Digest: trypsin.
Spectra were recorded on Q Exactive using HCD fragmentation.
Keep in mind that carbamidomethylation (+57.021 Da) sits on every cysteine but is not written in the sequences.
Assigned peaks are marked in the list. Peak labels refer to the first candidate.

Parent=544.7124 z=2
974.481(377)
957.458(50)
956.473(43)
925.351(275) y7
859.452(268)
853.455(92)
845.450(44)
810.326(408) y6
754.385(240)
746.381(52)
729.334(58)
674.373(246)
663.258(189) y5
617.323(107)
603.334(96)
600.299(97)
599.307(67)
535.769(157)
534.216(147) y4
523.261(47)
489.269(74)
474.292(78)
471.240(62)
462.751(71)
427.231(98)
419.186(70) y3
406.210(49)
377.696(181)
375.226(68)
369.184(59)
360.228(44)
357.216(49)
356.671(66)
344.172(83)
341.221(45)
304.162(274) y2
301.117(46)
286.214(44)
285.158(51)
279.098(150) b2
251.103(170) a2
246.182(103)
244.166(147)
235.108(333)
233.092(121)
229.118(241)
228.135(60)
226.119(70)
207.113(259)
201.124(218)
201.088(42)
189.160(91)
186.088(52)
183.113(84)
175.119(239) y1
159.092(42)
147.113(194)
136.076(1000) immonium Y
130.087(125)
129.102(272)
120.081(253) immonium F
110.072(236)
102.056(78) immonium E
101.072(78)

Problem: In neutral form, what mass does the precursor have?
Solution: Mass (neutral) 1087.410 Da, computed as (m/z − 1.00728) × 2.

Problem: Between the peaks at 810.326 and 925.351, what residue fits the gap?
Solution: The gap amounts to 115.025; the matching residue is aspartate (D) at residue mass 115.027.

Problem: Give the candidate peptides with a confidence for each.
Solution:
1. YDFEDDER (prob. 99%)

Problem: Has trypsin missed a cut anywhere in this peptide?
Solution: None present.